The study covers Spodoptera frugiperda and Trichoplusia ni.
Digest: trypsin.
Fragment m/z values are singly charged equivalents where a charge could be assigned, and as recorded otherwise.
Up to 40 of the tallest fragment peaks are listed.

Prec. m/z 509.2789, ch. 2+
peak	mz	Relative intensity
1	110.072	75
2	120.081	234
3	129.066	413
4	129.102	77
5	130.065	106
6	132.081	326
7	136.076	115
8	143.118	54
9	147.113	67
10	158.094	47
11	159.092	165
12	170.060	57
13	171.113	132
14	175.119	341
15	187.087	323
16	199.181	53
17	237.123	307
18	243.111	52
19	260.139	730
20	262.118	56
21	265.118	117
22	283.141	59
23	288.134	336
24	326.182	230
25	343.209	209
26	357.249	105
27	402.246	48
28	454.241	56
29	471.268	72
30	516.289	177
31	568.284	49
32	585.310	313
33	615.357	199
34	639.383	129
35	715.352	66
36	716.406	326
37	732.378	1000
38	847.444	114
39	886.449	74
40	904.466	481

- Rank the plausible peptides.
    IGMTVNNLR (prob. 99%)

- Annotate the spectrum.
  143.118 is a(2), 158.094 is y(1)-NH3, 171.113 is b(2), 175.119 is y(1), 402.246 is y(3), 516.289 is y(4), 615.357 is y(5), 716.406 is y(6), 847.444 is y(7), 886.449 is y(8)-H2O, 904.466 is y(8)